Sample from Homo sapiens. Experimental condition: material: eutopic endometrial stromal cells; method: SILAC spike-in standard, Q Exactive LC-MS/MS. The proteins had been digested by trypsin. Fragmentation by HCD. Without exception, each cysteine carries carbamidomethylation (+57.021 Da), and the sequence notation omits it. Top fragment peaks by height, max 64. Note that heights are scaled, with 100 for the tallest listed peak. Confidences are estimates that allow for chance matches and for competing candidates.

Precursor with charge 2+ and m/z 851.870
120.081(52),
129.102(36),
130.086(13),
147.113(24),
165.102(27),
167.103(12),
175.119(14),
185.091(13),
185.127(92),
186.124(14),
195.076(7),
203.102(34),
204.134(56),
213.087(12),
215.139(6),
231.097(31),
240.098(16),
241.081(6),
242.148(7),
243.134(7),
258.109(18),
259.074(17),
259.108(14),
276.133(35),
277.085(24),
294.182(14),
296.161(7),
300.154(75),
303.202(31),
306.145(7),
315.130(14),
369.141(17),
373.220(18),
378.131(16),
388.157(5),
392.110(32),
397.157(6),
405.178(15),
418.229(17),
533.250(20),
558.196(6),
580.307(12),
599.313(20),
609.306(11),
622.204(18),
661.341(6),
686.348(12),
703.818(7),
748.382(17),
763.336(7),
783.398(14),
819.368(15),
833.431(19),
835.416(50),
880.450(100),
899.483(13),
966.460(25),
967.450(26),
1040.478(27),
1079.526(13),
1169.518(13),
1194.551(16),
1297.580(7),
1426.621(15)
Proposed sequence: FQEQECPPSPEPTR isolated at M+1, 90%
From protein: Ras-related protein R-Ras2 (RRAS2, P62070)
Species: Homo sapiens
Fragment matches:
y1+	175.119
y3+	373.220
y5+	599.313
y6+	686.348
y7+	783.398
y8+	880.450
y9+	1040.478
y10+	1169.518
y11+	1297.580
b2+	276.133
b3+	405.178
b2-NH3+	259.108
b3-NH3+	388.157
F immonium	120.081